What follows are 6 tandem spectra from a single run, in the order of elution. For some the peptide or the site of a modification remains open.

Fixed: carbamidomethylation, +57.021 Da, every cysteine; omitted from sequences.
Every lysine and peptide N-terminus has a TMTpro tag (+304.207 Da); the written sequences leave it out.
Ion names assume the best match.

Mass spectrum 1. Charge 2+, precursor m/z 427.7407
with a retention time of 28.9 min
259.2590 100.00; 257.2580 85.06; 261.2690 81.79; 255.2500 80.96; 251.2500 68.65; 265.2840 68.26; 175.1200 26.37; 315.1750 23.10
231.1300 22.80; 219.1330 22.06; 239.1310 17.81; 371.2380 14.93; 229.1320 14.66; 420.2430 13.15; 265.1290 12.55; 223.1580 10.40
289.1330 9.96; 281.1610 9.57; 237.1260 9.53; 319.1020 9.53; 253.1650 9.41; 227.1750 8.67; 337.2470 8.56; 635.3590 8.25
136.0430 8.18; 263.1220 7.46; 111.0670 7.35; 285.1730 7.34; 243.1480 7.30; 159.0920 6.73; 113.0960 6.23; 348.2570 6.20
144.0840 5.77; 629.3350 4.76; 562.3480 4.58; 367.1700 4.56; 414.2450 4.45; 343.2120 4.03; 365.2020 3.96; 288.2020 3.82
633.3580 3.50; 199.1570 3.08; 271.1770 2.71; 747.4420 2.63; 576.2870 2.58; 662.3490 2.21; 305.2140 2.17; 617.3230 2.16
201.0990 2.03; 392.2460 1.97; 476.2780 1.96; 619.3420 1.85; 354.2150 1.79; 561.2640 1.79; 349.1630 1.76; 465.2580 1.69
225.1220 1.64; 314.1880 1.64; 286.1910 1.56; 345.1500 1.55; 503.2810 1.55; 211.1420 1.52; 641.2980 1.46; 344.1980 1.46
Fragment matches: no assignments
Call: no reliable match

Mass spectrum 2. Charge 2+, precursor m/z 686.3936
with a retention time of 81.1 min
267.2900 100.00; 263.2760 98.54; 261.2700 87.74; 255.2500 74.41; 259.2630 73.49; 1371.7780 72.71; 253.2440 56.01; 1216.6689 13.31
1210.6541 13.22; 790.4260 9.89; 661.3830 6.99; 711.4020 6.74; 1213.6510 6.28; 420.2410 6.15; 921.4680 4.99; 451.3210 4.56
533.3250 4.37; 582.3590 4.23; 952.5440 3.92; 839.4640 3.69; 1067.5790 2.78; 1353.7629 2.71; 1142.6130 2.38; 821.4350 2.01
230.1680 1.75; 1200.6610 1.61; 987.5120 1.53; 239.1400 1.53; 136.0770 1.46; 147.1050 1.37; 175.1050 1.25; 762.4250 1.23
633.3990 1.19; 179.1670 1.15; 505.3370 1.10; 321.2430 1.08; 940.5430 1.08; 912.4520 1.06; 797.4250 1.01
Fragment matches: no assignments
Call: unknown

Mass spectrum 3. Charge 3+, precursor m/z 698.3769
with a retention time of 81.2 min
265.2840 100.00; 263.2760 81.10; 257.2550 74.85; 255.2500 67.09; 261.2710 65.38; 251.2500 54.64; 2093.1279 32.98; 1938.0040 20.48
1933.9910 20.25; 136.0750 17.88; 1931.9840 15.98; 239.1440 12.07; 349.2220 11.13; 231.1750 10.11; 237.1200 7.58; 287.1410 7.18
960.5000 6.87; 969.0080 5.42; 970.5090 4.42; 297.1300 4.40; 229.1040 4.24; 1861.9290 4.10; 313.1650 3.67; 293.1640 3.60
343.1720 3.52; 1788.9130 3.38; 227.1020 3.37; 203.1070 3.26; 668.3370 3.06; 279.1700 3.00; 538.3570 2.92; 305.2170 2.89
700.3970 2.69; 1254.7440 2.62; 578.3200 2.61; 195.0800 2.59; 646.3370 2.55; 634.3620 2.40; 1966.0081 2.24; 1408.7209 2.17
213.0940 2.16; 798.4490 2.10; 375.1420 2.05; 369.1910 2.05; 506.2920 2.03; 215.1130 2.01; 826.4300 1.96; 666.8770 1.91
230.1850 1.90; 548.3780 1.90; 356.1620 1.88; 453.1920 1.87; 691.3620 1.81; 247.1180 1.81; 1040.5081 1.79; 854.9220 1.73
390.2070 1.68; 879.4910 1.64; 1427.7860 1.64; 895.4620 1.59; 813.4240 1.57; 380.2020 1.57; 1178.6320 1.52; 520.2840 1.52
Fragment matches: no assignments
Call: unassigned

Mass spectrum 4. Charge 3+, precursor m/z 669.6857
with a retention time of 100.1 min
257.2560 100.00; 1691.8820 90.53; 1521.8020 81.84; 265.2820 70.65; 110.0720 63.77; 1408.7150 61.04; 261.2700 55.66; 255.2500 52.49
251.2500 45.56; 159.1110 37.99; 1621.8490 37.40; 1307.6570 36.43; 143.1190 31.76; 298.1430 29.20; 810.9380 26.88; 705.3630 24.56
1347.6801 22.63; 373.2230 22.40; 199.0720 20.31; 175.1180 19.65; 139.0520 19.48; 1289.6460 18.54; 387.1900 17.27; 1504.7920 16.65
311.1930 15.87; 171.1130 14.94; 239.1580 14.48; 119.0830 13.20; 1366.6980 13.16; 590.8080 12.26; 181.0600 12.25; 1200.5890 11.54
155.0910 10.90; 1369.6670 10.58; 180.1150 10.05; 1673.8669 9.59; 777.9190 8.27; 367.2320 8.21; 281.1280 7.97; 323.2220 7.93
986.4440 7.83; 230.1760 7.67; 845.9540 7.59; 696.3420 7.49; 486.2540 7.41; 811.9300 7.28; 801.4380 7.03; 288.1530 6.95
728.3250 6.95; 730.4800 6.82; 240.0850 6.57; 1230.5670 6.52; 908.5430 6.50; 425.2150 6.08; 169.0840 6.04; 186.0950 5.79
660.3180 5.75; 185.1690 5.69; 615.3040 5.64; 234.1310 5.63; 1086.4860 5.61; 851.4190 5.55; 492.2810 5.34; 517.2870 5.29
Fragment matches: no assignments
Call: no peptide assigned

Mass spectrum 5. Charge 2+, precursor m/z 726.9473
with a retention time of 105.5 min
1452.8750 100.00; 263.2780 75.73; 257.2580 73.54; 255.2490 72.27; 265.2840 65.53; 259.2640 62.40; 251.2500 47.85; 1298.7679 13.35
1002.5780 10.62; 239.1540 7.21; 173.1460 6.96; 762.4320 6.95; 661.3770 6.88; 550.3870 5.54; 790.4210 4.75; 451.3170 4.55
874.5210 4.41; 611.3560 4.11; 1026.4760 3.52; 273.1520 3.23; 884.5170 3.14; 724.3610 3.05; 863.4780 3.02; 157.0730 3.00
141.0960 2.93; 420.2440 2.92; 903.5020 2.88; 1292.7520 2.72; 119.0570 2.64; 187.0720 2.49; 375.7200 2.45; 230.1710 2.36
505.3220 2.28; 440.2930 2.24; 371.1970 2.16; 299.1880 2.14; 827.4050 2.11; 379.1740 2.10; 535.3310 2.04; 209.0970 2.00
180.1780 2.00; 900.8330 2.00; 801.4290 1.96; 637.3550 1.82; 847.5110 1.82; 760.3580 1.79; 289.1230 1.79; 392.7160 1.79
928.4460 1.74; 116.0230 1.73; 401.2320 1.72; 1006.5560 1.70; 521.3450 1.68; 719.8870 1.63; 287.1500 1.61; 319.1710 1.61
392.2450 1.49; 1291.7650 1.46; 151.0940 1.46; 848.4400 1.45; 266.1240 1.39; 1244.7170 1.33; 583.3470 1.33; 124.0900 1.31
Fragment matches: a_1 (392.2450), b_1 (420.2440), y_1 (451.3170), a_2 (505.3220), y_2 (550.3870), b_3 (661.3770), a_4 (762.4320), b_4 (790.4210), b_5 (903.5020), b_6 (1002.5780), parent (1452.8750)
Call: DIQELVK
Reliability: 0.25
Other contenders: VEGAEIVK (0.20)
Different peptides fit this precursor.

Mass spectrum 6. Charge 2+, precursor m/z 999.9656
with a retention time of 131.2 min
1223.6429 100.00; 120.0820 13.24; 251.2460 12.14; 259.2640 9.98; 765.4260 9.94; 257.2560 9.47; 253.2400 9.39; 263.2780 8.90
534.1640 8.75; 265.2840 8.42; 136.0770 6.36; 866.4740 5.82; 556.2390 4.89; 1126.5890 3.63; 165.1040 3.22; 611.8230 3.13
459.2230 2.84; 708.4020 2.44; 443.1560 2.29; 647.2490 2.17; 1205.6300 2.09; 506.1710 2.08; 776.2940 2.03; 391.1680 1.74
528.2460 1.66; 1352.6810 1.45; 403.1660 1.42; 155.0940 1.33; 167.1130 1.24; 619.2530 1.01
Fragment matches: no assignments
Call: no reliable match

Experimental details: Origin (species): Cricetulus griseus. The sample: run type: fraction series; strain: CHO-K1 GS; material: cells; extract: tryptic peptides, high pH reversed-phase fraction; fraction: fraction 2. The proteins had been digested by trypsin. Instrument of acquisition: timsTOF Pro.